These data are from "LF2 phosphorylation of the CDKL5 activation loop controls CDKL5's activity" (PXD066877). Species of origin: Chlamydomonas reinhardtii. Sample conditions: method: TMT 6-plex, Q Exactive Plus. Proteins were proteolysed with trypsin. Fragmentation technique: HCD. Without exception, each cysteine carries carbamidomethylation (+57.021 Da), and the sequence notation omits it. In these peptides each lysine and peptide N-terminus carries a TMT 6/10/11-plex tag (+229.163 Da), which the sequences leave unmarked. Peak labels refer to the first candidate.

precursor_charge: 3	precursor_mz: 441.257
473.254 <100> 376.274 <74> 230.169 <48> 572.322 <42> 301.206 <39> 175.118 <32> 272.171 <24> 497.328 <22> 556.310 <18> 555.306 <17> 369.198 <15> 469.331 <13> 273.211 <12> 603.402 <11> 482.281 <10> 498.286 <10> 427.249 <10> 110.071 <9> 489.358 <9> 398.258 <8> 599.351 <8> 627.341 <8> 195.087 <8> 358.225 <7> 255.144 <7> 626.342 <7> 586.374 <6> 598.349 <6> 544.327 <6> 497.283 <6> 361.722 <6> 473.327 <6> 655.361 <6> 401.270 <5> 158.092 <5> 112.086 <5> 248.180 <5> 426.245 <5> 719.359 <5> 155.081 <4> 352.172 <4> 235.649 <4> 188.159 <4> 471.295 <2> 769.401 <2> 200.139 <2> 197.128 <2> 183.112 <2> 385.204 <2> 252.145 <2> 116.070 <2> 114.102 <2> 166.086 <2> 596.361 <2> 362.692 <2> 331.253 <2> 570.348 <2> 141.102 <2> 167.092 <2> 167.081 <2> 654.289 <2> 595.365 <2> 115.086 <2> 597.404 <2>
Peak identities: {"376.27": "y1 +K", "489.36": "y2 +I", "603.40": "y3 +N", "301.21": "b1 +A", "358.23": "b2 +G", "473.25": "b3 +D", "572.32": "b4 +V", "719.36": "b5 +M(+15.99)", "586.37": "y3-NH3", "655.36": "b5-CH4SO", "769.40": "b6-CH4SO", "273.21": "a1", "544.33": "a4", "230.17": "whole tag"}
Candidate sequences:
- AGDVM(+15.99)NIK	99%
Modifications: oxidation on M5 | Formula: C51[13C]8H102N12[15N]2O17S | Bond coverage: 7 of 7 | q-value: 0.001 | Observed mass: 1320.749 Da